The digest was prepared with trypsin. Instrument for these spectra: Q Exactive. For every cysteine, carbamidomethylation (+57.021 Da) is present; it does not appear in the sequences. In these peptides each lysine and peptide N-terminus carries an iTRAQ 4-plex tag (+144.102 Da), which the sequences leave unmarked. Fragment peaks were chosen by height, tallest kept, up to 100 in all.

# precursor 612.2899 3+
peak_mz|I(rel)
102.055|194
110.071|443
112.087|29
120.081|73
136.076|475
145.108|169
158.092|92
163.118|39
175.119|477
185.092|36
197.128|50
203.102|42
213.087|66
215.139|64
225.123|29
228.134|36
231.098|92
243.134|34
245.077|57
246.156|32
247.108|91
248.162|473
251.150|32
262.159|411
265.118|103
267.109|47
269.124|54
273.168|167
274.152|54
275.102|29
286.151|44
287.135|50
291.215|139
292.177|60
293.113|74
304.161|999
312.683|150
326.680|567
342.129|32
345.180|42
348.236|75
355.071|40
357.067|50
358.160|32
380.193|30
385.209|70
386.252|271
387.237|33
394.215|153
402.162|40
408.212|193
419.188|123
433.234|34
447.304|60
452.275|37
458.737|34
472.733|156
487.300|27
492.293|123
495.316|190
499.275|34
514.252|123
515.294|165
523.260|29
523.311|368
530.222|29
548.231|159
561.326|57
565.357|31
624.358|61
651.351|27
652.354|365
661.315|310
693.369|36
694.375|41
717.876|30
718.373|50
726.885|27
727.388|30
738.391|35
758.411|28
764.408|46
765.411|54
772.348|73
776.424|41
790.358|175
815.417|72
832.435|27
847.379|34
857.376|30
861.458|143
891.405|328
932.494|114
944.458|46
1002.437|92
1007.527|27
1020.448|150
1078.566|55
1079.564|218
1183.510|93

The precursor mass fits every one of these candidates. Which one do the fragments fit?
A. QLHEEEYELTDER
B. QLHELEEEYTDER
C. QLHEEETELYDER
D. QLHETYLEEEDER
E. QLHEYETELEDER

Best fit: E
b and y ions that find a matching peak: 10 for A, 10 for B, 10 for C, 12 for D and 20 for E.

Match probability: 99%
Labelled peaks: 102.055 -> imm E | 110.071 -> imm H | 112.087 -> imm R-NH3 | 136.076 -> imm Y | 145.108 -> tag ion | 158.092 -> y1-NH3 | 175.119 -> y1 | 203.102 -> ET-CO internal | 213.087 -> ET-H2O internal | 215.139 -> EL-CO internal | 225.123 -> EL-H2O internal | 231.098 -> ET internal | 243.134 -> EL internal | 245.077 -> ED internal | 251.150 -> LH internal | 262.159 -> b3^2+ | 265.118 -> EY-CO internal | 267.109 -> HE internal | 273.168 -> b1 | 275.102 -> EY-H2O internal | 286.151 -> y2-H2O | 287.135 -> y2-NH3 | 293.113 -> EY internal | 304.161 -> y2 | 326.680 -> b4^2+ | 358.160 -> LED internal | 380.193 -> LHE internal | 386.252 -> b2 | 402.162 -> y3-NH3 | 408.212 -> b5^2+ | 419.188 -> y3 | 472.733 -> b6^2+ | 495.316 -> a3 | 514.252 -> b7-H2O^2+ | 523.260 -> b7^2+ | 523.311 -> b3 | 530.222 -> y4-H2O | 548.231 -> y4 | 624.358 -> a4 | 652.354 -> b4 | 661.315 -> y5 | 772.348 -> y6-H2O | 790.358 -> y6 | 815.417 -> b5 | 891.405 -> y7 | 944.458 -> b6 | 1002.437 -> y8-H2O | 1020.448 -> y8 | 1183.510 -> y9